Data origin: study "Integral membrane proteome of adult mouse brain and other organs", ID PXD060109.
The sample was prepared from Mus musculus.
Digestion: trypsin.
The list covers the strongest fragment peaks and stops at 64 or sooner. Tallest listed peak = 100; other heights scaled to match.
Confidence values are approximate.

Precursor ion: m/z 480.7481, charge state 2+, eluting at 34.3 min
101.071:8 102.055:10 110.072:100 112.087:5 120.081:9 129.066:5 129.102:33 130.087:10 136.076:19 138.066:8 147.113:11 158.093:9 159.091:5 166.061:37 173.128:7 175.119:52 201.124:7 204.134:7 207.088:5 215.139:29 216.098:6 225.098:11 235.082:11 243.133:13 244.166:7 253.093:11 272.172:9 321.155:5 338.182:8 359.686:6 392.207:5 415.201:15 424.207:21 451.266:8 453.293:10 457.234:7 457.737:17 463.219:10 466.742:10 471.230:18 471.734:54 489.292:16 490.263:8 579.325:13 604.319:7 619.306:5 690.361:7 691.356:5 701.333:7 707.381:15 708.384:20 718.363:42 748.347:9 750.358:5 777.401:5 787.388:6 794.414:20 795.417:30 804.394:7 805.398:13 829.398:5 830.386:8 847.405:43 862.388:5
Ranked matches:
1) IENDWKR, probability 0.99
Calculated monoisotopic mass: 959.4825 Da
Mass error: -0.9 ppm
Matched intensity: 31%
Bonds covered: 5 of 6
Observed mass: 959.482 Da
Residues the ladder does not order: W5-K6
Peak labels:
- 175.12: y1 +R
- 489.29: y3 +WK
- 604.32: y4 +D
- 718.36: y5 +N
- 359.69: y5^2+
- 847.41: y6 +E
- 424.21: y6^2+
- 243.13: b2 +IE
- 158.09: y1-17
- 701.33: y5-17
- 829.40: y6-18
- 830.39: y6-17
- 415.20: y6-18^2+
- 215.14: a2
- 102.06: E immonium
- 112.09: R-17 immonium
- 159.09: W immonium